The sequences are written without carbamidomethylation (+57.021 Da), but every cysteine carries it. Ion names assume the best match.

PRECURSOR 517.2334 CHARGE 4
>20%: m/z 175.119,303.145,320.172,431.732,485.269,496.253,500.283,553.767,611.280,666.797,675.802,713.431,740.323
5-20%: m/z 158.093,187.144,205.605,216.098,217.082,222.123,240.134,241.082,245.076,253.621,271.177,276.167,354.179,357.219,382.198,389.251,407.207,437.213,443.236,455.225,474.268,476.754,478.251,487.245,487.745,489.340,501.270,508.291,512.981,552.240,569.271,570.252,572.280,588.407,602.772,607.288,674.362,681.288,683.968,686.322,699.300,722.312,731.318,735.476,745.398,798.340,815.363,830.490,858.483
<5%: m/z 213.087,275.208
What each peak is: y1-NH3 (158.093), y1 (175.119), internal NT (216.098), internal TN(+0.98) (217.082), b2-NH3 (240.134), internal N(+0.98)E (245.076), y2 (276.167), b3-NH3 (354.179), y6++ (382.198), y3 (407.207), y7++ (431.732), b4-NH3 (455.225), y8-H2O++ (487.245), y8-H2O++ iso1 (487.745), y8++ (496.253), p-NH3++++ (512.981), y9++ (553.767), b5-H2O (569.271), b5-NH3 (570.252), y10-NH3++ (602.772), y5 (607.288), y10++ (611.280), y11-H2O++ (666.797), y11++ (675.802), b6-NH3 (699.300), y12-H2O++ (731.318), y12++ (740.323)
Proposed sequence: QKNTN(+0.98)EEDDEVREAMTR, toss-up / QKN(+0.98)TNEEDDEVREAMTR, long shot / Q(+0.98)KNTNEEDDEVREAMTR, long shot
Localization is not certain.
Source protein: Double-strand break repair protein MRE11 (MRE11, P49959) | Species: Homo sapiens

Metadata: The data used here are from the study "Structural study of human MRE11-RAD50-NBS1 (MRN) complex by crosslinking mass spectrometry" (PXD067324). Sample from Homo sapiens. Crosslinking mass spectrometry of purified recombinant human MRE11-RAD50-NBS1 (MRN) complex bound to DNA in the presence of ATM, to support cryo-EM structural models of DNA end sensing. One crosslinked gel sample was injected twice with two stepped collision energy settings. Sample conditions: material: purified recombinant MRN complex with ATM and DNA; strain: Expi293F (expression host); treatment: BS3 crosslinking with 80 bp dsDNA, ATP and ATM; extract: in-gel trypsin digest. The protease here was trypsin. Instrument used: Orbitrap Exploris 480. The software merged each recognised isotope cluster into one peak at charge 1.